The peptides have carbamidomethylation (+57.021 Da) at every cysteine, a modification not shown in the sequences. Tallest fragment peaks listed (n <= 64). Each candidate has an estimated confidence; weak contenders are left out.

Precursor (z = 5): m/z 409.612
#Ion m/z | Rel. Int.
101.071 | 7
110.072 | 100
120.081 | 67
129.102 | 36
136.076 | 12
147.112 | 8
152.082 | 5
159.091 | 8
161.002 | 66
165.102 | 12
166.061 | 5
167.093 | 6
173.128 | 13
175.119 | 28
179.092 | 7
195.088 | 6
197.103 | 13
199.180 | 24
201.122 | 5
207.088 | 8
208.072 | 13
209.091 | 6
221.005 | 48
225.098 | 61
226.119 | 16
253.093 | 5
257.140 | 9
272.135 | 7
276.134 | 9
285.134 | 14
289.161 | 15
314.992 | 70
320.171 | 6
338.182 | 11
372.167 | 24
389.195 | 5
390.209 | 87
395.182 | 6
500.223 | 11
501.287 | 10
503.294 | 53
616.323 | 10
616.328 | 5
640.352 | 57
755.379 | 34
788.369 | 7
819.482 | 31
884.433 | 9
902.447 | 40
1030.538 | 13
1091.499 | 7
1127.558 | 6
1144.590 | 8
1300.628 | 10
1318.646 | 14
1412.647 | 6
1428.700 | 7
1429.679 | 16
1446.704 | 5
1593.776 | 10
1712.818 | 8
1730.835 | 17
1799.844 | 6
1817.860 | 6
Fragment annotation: 175.119 y1 | 289.161 y2 | 390.209 y3 | 503.294 y4 | 640.352 y5 | 755.379 y6 | 902.447 y7 | 1030.538 y8 | 1144.590 y9 | 1318.646 y11 | 1446.704 y12 | 1593.776 y13 | 1730.835 y14 | 1817.860 y15 | 272.135 y2-NH3 | 884.433 y7-H2O | 1127.558 y9-NH3 | 1300.628 y11-H2O | 1428.700 y12-H2O | 1429.679 y12-NH3 | 1712.818 y14-H2O | 1799.844 y15-H2O | 199.180 a2 | 173.128 internal LS-CO | 197.103 internal SH-CO | 201.122 internal LS | 207.088 internal SH-H2O | 225.098 internal SH | 253.093 internal DH | 257.140 internal HF-CO | 276.134 internal FQ | 285.134 internal HF | 320.171 internal LSH-H2O | 338.182 internal LSH | 372.167 internal SHF | 500.223 internal SHFQ | 101.071 imm. Q | 110.072 imm. H | 120.081 imm. F
Potential peptides:
#1 LLSHFQSSNKFDHLTNR, firm
Modified residues: none | Molecular formula: C90H138N28O27 | Cleavages seen: 14 of 16 | From protein: Protein FAM83D (FAM83D, Q9H4H8) | Location: 301-317 | Species: Homo sapiens | Neutral mass: 2043.024 Da

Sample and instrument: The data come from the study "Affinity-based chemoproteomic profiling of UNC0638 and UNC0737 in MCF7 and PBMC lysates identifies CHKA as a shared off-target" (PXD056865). Organism(s): Homo sapiens. Sample conditions: strain: MCF7; material: whole cell lysate; extract: affinity pull-down on immobilised UNC0965 (biotinylated UNC0638). Proteolysis: trypsin. Recorded on Q Exactive. Charge deconvolution was applied to those fragments whose charge was readable.